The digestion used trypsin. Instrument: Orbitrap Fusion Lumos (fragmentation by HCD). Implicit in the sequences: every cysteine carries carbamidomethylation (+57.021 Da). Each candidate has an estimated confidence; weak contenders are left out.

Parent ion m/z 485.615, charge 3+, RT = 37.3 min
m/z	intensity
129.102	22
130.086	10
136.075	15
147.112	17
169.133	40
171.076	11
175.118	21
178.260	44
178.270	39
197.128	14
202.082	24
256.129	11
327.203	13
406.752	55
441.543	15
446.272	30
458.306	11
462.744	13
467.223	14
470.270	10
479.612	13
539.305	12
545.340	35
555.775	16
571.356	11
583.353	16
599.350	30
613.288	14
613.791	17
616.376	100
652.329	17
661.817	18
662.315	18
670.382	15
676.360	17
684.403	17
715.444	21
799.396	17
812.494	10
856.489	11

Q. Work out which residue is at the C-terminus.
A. It is lysine (K).

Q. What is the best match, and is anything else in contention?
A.
1. RLESIATTLVSHK (high, 99%)

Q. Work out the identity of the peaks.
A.
* 147.112 = y1
* 470.270 = y4
* 583.353 = y5
* 684.403 = y6
* 856.489 = y8
* 599.350 = b5
* 670.382 = b6
* 129.102 = y1-H2O
* 130.086 = y1-NH3
* 571.356 = a5
* 479.612 = parent-H2O+++

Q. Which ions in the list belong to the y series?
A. y1, y4, y5, y6 and y8.